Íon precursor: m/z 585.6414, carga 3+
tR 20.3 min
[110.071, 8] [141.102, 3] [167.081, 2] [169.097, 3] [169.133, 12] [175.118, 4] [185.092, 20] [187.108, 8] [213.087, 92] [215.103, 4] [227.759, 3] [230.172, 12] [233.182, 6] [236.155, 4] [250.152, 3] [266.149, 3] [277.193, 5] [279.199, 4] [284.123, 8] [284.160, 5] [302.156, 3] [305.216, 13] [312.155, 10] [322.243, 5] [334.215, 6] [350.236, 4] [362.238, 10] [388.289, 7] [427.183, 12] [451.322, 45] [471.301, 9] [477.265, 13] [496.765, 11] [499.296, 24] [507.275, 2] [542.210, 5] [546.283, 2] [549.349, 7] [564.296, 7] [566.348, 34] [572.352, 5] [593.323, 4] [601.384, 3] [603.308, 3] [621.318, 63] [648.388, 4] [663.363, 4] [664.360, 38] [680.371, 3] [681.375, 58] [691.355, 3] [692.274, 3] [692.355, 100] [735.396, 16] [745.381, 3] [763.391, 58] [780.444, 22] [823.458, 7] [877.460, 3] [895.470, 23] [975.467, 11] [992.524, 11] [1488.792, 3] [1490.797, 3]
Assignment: (tmtpro)-GDSGAAPDVDDK(tmtpro) (0.99)
Chemical formula: C61[13C]14H121N15[15N]4O28; Calculated monoisotopic mass: 1753.8980 Da; Mass error: +2.5 ppm; Explained intensity: 81%; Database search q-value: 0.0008; Species: Homo sapiens; Measured neutral mass: 1753.902 Da
Fragment ions:
141.102: internal AP-CO
169.097: internal AP
185.092: internal PD-CO
187.108: internal DV-CO
213.087: internal PD
215.103: internal DV
284.123: internal APD
305.216: tag ion
312.155: internal PDV
362.238: b1
427.183: internal PDVD
451.322: y1
477.265: b2
496.765: y6 2+
542.210: internal PDVDD
546.283: b3-H2O
564.296: b3
566.348: y2
593.323: a4
603.308: b4-H2O
621.318: b4
663.363: y3-H2O
664.360: a5
681.375: y3
692.355: b5
735.396: a6
745.381: b6-H2O
763.391: b6
780.444: y4
877.460: y5-H2O
895.470: y5
975.467: b8
992.524: y6

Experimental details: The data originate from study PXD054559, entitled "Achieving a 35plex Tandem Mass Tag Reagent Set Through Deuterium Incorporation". The biological material was derived from Homo sapiens. Conditions of this sample: material: cells. Protein digestion was performed with trypsin. Ions fragmented via HCD.